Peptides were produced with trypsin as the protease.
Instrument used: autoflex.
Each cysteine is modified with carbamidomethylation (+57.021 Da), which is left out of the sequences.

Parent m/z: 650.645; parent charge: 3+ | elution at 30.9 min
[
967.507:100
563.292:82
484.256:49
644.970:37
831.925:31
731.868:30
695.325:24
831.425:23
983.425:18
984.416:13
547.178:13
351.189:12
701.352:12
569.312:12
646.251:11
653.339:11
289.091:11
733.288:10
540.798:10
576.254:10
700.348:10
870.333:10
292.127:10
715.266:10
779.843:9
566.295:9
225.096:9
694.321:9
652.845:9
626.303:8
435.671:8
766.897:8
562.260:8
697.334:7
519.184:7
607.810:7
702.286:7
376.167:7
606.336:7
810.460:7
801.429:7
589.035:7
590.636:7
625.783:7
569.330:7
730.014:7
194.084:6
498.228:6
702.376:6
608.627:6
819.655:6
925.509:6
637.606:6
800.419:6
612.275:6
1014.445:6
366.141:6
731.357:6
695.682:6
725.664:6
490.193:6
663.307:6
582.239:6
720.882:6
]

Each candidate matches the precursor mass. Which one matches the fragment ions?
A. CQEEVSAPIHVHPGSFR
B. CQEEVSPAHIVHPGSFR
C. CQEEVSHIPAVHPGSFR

Candidate C: CQEEVSHIPAVHPGSFR. Count of matched b and y ions: 14 for A, 13 for B and 19 for C.

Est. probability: 99%
Peak identities:
| m/z | ion |
|---|---|
| 225.096 | internal SH |
| 289.091 | b2+ |
| 292.127 | internal GSF |
| 435.671 | b7++ |
| 484.256 | y9++ |
| 519.184 | a4+ |
| 540.798 | y10++ |
| 547.178 | b4+ |
| 563.292 | y5+ |
| 576.254 | b10++ |
| 625.783 | b11++ |
| 644.970 | precursor-NH3+++ |
| 646.251 | b5+ |
| 652.845 | y12++ |
| 694.321 | b12++ |
| 700.348 | y6+ |
| 702.376 | y13++ |
| 715.266 | b6-H2O+ |
| 733.288 | b6+ |
| 766.897 | y14++ |
| 831.425 | y15++ |
| 831.925 | y15++ isotope |
| 870.333 | b7+ |
| 967.507 | y9+ |
| 983.425 | b8+ |